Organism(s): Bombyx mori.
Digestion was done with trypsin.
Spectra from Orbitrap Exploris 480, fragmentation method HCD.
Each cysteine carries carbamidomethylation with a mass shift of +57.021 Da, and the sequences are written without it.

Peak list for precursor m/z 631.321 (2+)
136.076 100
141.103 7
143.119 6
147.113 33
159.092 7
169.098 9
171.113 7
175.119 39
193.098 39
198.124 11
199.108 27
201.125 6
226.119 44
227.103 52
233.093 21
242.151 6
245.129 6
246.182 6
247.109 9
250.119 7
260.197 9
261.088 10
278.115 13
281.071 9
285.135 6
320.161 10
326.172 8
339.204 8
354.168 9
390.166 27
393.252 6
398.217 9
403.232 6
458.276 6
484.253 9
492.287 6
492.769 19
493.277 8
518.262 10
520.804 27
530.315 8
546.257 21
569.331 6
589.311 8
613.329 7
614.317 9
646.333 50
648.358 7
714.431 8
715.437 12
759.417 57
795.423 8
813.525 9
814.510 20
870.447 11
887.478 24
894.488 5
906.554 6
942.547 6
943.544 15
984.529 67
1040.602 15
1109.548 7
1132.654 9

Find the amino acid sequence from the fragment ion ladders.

The precursor ion (m/z 631.321, charge 2+) has a neutral mass of 1260.627 Da.

Series: y; read from: C-terminus; start: water plus a proton (19.018):
y1 175.119: +156.101 = R
y3 403.232: +228.113 = a gap (could be D + L/I, or E + V, or M + P, in either order)
y4 589.311: +186.079 = W
y5 646.333: +57.022 = G
y6 759.417: +113.084 = L/I
y7 887.478: +128.061 = Q
y8 984.529: +97.051 = P
Between the last y ion and the whole peptide (MH+): 277.11 = a gap (could be N + Y, in either order)

Together the steps give [277.11 Da]PQLGW[228.113 Da]R, with each open stretch written as its mass. Read L as L or I.

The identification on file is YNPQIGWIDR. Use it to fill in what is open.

277.11: YN, 277.106 by calculation
228.113: ID, 228.111 by calculation
Calculated mass 1260.625 Da; observed 1260.627 Da.

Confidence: confident, 99%
Fragment assignments: 136.076 = imm(Y); 143.119 = internal IG-CO; 159.092 = imm(W); 171.113 = internal IG; 175.119 = y1; 198.124 = internal PQ-CO; 226.119 = internal PQ; 242.151 = internal QI; 250.119 = a2; 261.088 = b2-NH3; 278.115 = b2; 339.204 = internal PQI; 403.232 = y3; 484.253 = y8-NH3²⁺; 492.769 = y8²⁺; 589.311 = y4; 646.333 = y5; 759.417 = y6; 870.447 = y7-NH3; 887.478 = y7; 984.529 = y8
Probable second peptide in the scan: GYPEVALHFVK, charge 2, m/z 630.35; its peaks: 147.113 = y1; 246.182 = y2; 393.252 = y3; 546.257 = b5; 714.431 = y6; 942.547 = y8